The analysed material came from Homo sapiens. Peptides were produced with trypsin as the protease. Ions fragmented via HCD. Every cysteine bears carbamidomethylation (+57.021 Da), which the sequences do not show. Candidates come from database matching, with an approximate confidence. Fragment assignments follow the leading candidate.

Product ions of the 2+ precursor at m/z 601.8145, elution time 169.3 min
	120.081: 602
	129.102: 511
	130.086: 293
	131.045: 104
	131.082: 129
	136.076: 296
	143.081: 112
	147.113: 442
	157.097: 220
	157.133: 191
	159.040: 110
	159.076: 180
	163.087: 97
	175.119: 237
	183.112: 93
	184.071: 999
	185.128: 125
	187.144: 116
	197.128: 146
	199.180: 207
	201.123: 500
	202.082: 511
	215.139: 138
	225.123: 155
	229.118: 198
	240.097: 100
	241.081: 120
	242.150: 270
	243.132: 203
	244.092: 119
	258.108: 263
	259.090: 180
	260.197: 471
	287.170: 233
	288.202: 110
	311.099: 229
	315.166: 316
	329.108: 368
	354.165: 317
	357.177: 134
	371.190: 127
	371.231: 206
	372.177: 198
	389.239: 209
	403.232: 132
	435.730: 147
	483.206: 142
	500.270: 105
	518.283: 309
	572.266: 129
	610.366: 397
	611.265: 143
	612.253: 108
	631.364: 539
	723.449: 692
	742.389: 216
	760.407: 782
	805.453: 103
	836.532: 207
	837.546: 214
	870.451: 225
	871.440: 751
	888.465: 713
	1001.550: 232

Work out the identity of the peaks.
y1 (147.11), y2 (260.20), y3 (389.24), y4 (518.28), y5 (631.36), y6 (760.41), y7 (888.47), y8 (1001.55), b1 (131.05), b2 (202.08), b3 (315.17), b5 (572.27), y1-18 (129.10), y1-17 (130.09), y3-18 (371.23), y4-18 (500.27), y7-18 (870.45), y7-17 (871.44), y7-18^2 (435.73), b2-18 (184.07), a3 (287.17), AL-28 internal (157.13), AL internal (185.13), EL-28 internal (215.14), EL-18 internal (225.12), QE-18 internal (240.10), EE-18 internal (241.08), LQ internal (242.15), EL internal (243.13), QE internal (258.11), EE internal (259.09), ELE-18 internal (354.17), LQE internal (371.19), ELE internal (372.18)

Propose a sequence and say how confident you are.
[+43.0058]-SALQELEELK
Probability correct: 99%

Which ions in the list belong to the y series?
y1, y2, y3, y4, y5, y6, y7 and y8.

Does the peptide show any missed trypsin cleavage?
None were missed.

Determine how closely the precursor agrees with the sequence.
By calculation the m/z is 601.8168, which means an error of -3.8 ppm.

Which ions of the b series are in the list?
b1, b2, b3 and b5.